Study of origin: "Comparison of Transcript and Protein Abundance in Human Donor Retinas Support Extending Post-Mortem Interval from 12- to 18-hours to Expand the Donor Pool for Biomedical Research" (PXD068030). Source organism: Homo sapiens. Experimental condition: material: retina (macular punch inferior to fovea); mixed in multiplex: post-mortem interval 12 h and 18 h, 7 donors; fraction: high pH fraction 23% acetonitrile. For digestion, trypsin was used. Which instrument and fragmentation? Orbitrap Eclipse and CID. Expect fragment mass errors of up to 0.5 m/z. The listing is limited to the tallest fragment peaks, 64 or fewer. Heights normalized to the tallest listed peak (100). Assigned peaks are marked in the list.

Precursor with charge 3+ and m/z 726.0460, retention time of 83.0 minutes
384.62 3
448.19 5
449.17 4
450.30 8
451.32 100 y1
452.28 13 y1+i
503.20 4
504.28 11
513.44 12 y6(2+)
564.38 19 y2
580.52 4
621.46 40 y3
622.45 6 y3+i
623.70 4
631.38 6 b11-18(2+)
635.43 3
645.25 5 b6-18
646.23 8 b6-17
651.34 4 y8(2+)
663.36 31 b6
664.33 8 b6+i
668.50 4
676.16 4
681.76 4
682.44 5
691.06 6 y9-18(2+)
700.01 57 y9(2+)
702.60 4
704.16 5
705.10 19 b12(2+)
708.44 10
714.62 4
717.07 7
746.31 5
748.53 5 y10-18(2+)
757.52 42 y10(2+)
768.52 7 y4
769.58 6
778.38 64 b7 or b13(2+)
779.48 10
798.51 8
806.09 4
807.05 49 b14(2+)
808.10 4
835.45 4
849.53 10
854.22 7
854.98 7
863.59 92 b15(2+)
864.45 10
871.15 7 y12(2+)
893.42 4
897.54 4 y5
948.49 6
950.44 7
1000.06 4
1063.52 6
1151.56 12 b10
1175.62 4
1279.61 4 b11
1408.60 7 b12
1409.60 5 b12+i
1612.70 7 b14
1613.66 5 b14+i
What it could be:
  NASYNLDPYIQEFGIK(tmtpro) (confident)
Modified residues: a TMTpro tag on K16
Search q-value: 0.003
Protein: Protein argonaute-1 (AGO1, Q9UL18)
Protein's organism: Homo sapiens
Precursor neutral mass: 2175.116 Da